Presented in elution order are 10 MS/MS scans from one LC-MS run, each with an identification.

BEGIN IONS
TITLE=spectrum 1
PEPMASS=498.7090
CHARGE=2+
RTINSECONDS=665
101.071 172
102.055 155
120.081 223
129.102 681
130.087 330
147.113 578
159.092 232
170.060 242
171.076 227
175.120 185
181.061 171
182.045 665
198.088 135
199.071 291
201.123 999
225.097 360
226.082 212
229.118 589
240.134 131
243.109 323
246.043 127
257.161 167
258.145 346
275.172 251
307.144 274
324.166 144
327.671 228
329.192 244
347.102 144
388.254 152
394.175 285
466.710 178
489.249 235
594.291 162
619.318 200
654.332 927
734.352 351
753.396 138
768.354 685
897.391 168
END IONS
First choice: DM(+15.99)DC(+57.02)AIQK (very strong)
Calculated mass: 995.4052 Da; Protein's organism: Salmo salar; Order not shown by the fragments: D1-M2, C4-A5
Fragment ions:
101.071 → imm. Q
129.102 → y1-H2O
130.087 → y1-NH3
147.113 → y1
199.071 → b2-CH4SO
257.161 → y2-H2O
258.145 → y2-NH3
275.172 → y2
388.254 → y3
466.710 → p-CH4SO^2+
619.318 → y5
734.352 → y6

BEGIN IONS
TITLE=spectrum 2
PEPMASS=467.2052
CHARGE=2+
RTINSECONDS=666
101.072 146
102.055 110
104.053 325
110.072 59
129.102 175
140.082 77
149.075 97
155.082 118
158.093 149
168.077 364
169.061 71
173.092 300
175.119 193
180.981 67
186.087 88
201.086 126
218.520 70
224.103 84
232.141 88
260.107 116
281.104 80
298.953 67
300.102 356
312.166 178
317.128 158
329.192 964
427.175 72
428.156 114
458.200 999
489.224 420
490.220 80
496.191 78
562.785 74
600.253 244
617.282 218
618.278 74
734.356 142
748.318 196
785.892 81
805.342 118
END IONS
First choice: QGMQC(+57.02)PGR (very strong)
Calculated mass: 932.3957 Da; Protein's organism: Salmo salar; Order not shown by the fragments: none
Fragment ions:
101.072 → a1
104.053 → imm. M
155.082 → int(PG)
158.093 → a2
168.077 → b2-H2O
169.061 → b2-NH3
175.119 → y1
186.087 → b2
232.141 → y2
260.107 → int(MQ)
300.102 → b3-NH3
312.166 → y3-NH3
317.128 → b3
329.192 → y3
427.175 → b4-H2O
428.156 → b4-NH3
458.200 → p-H2O^2+
489.224 → y4
600.253 → y5-NH3
617.282 → y5
748.318 → y6
805.342 → y7

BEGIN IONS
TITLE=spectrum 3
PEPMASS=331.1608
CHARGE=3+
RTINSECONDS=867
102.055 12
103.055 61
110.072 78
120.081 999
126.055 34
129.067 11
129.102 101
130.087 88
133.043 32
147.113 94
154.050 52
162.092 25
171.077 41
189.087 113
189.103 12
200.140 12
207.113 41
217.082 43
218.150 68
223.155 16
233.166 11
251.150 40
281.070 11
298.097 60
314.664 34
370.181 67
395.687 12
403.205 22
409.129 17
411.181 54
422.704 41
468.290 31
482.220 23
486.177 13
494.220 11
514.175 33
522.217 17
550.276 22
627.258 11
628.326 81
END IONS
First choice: FSEC(+57.02)HLAK (very strong)
Calculated mass: 990.4593 Da; Order not shown by the fragments: S2-E3, H5-L6
Fragment ions:
102.055 → imm. E
110.072 → imm. H
120.081 → imm. F
129.102 → y1-H2O
130.087 → y1-NH3
133.043 → imm. C(cam)
147.113 → y1
189.087 → int(SE-CO)
200.140 → y2-H2O
207.113 → a2
217.082 → int(SE)
218.150 → y2
223.155 → int(HL-CO)
251.150 → int(HL)
298.097 → int(C(+57.02)H)
314.664 → y5^2+
370.181 → y6-H2O^2+
411.181 → int(C(+57.02)HL)
422.704 → y7^2+
468.290 → y4
482.220 → int(C(+57.02)HLA)
514.175 → int(SEC(+57.02)H)
628.326 → y5

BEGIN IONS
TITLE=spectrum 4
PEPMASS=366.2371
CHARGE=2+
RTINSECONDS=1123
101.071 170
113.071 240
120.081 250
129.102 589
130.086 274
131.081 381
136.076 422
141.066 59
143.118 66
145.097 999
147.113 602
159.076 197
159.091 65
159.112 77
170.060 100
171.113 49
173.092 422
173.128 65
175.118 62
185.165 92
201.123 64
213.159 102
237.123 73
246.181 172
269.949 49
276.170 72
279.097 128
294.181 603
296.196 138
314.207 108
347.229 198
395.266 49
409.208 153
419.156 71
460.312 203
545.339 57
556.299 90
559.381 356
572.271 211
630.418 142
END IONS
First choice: TAVLTVK (very strong)
Calculated mass: 730.4589 Da; Order not shown by the fragments: none
Fragment ions:
129.102 → y1-H2O
130.086 → y1-NH3
143.118 → int(AV-CO)
145.097 → a2
147.113 → y1
171.113 → int(AV)
173.092 → b2
173.128 → int(TV-CO)
185.165 → int(VL-CO)
201.123 → int(TV)
213.159 → int(VL)
246.181 → y2
296.196 → int(VLT-H2O)
314.207 → int(VLT)
347.229 → y3
460.312 → y4
559.381 → y5
630.418 → y6

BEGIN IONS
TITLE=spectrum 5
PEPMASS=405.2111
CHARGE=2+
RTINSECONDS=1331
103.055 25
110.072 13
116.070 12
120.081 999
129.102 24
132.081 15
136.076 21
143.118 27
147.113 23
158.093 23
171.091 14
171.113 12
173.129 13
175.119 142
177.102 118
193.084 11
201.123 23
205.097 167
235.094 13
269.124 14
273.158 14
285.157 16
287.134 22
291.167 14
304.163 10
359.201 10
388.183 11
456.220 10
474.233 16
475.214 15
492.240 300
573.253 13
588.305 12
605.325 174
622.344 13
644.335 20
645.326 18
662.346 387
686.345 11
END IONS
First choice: FGLSTER (very strong)
Calculated mass: 808.4079 Da; Protein's organism: Salmo salar; Order not shown by the fragments: S4-T5
Fragment ions:
120.081 → imm. F
143.118 → int(GL-CO)
158.093 → y1-NH3
171.113 → int(GL)
173.129 → int(LS-CO)
175.119 → y1
177.102 → a2
201.123 → int(LS)
205.097 → b2
287.134 → y2-NH3
304.163 → y2
388.183 → y3-NH3
474.233 → y4-H2O
475.214 → y4-NH3
492.240 → y4
605.325 → y5
644.335 → y6-H2O
645.326 → y6-NH3
662.346 → y6

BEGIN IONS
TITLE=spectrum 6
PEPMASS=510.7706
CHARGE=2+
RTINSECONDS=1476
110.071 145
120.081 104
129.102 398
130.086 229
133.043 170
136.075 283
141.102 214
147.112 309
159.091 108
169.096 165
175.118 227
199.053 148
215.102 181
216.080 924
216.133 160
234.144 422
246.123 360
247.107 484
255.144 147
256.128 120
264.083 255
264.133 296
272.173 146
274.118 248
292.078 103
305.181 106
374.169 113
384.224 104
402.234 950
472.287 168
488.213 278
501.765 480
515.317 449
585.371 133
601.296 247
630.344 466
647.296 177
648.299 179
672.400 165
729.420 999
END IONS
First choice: QYVDLPASK (very strong)
Calculated mass: 1019.5288 Da; Order not shown by the fragments: Q1-V3
Fragment ions:
129.102 → y1-H2O
130.086 → y1-NH3
136.075 → imm. Y
141.102 → int(PA-CO)
147.112 → y1
169.096 → int(PA)
215.102 → int(VD)
216.133 → y2-H2O
234.144 → y2
256.128 → int(PAS)
264.133 → a2
274.118 → b2-H2O
305.181 → y3
374.169 → b3-NH3
384.224 → y4-H2O
402.234 → y4
488.213 → b4-H2O
501.765 → p-H2O^2+
515.317 → y5
601.296 → b5-H2O
630.344 → y6
Probable second peptide in the scan: C(+57.02)MGSLVTPR (2+), giving y1 175.118, y2 272.173, b2 292.078, y4 472.287, y5 585.371, y6 672.400, y7 729.420

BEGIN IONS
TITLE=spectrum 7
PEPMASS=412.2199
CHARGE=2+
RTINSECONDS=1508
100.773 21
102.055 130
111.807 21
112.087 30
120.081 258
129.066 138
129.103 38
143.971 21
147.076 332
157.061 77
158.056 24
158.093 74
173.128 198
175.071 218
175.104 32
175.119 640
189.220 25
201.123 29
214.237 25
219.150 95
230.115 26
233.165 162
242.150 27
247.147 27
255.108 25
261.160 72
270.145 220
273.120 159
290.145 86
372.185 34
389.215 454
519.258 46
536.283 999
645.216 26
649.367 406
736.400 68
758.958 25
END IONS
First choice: SSLFVDR (very strong)
Calculated mass: 822.4236 Da; Order not shown by the fragments: none
Fragment ions:
112.087 → imm. R-NH3
120.081 → imm. F
147.076 → a2
157.061 → b2-H2O
158.093 → y1-NH3
173.128 → int(SL-CO)
175.071 → b2
175.119 → y1
201.123 → int(SL)
219.150 → int(FV-CO)
233.165 → int(LF-CO)
247.147 → int(FV)
261.160 → int(LF)
270.145 → b3-H2O
273.120 → y2-NH3
290.145 → y2
372.185 → y3-NH3
389.215 → y3
519.258 → y4-NH3
536.283 → y4
649.367 → y5
736.400 → y6

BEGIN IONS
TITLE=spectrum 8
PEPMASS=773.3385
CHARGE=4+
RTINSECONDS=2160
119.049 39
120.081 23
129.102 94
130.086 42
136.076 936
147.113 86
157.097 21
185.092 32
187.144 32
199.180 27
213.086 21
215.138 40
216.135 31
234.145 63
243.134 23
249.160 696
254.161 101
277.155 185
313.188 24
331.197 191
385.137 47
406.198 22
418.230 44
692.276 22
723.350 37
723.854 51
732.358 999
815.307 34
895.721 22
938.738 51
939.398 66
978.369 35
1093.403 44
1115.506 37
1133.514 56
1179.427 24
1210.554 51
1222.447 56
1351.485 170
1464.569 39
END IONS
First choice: YLEEDYC(+57.02)RNPDGDPRPWC(+57.02)FTTSPSK (strong)
Calculated mass: 3089.3284 Da; Protein's organism: Salmo salar; Order not shown by the fragments: Y1-L2, E4-D13, P14-R15, P16-T21
Fragment ions:
120.081 → imm. F
129.102 → y1-H2O
130.086 → y1-NH3
136.076 → imm. Y
147.113 → y1
157.097 → y3-H2O^2+
185.092 → int(SP)
213.086 → int(PD)
215.138 → int(LE-CO)
216.135 → y2-H2O
234.145 → y2
243.134 → int(LE)
249.160 → a2
254.161 → int(PR)
277.155 → b2
313.188 → y3-H2O
331.197 → y3
385.137 → int(PDGD)
406.198 → b3
418.230 → y4
723.350 → y12-H2O^2+
723.854 → y12-H2O^2+ iso1
732.358 → y12^2+
895.721 → y22^3+
938.738 → y23^3+
1210.554 → y10

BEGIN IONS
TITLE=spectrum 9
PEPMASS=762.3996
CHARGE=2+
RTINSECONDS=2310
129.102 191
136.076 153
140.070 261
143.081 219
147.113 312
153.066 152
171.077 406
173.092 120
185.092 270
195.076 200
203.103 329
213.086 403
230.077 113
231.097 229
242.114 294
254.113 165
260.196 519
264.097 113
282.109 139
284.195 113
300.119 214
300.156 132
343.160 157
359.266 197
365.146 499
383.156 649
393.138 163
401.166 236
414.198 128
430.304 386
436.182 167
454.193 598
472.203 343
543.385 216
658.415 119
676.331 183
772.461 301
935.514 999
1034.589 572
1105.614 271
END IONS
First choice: ETSTAVYNDIAVLK (very strong)
Calculated mass: 1522.7879 Da; Protein's organism: Salmo salar; Order not shown by the fragments: E1-T2, S3-T4
Fragment ions:
129.102 → y1-H2O
136.076 → imm. Y
147.113 → y1
173.092 → int(TA)
203.103 → a2
213.086 → b2-H2O
230.077 → int(ND)
231.097 → b2
260.196 → y2
284.195 → int(IAV)
300.119 → b3-H2O
300.156 → int(DIA)
343.160 → int(NDI)
359.266 → y3
393.138 → int(YND)
401.166 → b4-H2O
414.198 → int(NDIA)
430.304 → y4
472.203 → b5-H2O
543.385 → y5
658.415 → y6
772.461 → y7
935.514 → y8
1034.589 → y9
1105.614 → y10

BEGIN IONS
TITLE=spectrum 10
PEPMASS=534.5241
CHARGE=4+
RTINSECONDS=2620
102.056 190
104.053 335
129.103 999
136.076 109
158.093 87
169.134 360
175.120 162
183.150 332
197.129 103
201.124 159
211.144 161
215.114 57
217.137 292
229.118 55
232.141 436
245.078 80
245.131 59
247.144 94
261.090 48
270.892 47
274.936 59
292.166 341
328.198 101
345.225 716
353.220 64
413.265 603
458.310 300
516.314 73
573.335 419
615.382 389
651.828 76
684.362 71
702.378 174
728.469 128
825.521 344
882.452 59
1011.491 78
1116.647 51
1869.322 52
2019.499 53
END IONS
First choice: YKPVVDKDLDEMEDILGR (strong)
Calculated mass: 2134.0616 Da; Protein's organism: Salmo salar; Order not shown by the fragments: Y1-K2, P3-D6, K7-E11, M12-E13
Fragment ions:
102.056 → imm. E
104.053 → imm. M
136.076 → imm. Y
158.093 → y1-NH3
169.134 → int(PV-CO)
175.120 → y1
197.129 → int(PV)
201.124 → int(DL-CO)
215.114 → y2-NH3
229.118 → int(DL)
232.141 → y2
245.078 → int(DE)
261.090 → int(EM)
292.166 → b2
328.198 → y3-NH3
345.225 → y3
458.310 → y4
573.335 → y5
651.828 → b11^2+
702.378 → b6
Probable second peptide in the scan: LMPIVEIVR (2+), giving b2 245.131, y4 516.314, y5 615.382, y6 728.469, y7 825.521

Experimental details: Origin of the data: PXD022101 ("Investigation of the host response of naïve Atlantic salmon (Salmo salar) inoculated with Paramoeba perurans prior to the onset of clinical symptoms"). Source organism: Salmo salar. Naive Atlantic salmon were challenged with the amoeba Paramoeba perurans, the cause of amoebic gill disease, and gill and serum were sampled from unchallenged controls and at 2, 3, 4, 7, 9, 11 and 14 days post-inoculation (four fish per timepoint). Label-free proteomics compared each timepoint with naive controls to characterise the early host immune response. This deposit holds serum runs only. Recorded for this sample: material: blood serum. Digestion of the proteins employed trypsin. Measured on Q Exactive (HCD).